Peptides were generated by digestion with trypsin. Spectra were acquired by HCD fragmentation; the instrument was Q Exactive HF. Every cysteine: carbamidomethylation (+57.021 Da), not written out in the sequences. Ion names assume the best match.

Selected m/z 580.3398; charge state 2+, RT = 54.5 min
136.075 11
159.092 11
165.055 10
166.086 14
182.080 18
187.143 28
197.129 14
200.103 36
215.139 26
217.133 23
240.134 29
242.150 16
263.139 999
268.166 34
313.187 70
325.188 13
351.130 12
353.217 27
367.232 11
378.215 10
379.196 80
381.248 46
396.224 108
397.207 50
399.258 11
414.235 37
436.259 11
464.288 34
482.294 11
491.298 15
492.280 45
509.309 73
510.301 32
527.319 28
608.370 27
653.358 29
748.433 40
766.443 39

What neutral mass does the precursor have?
Neutral mass: 1158.665 Da; formula: (m/z − 1.00728) × 2.

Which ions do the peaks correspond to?
166.086 (y1); 187.143 (int. LT-CO); 197.129 (int. LT-H2O); 200.103 (b2); 215.139 (int. LT); 263.139 (y2); 313.187 (b3); 396.224 (b4-H2O); 397.207 (b4-NH3); 399.258 (int. ALTI); 414.235 (b4); 509.309 (b5-H2O); 527.319 (b5); 608.370 (b6-H2O); 766.443 (b8-H2O)

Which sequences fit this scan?
QALTIVGTLPF (near certain)

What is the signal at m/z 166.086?
The peak at m/z 166.086 comes from y1, that is, the last residue (F), charge 1+.

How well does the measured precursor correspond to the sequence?
Theory gives m/z 580.3397; the error is then +0.2 ppm.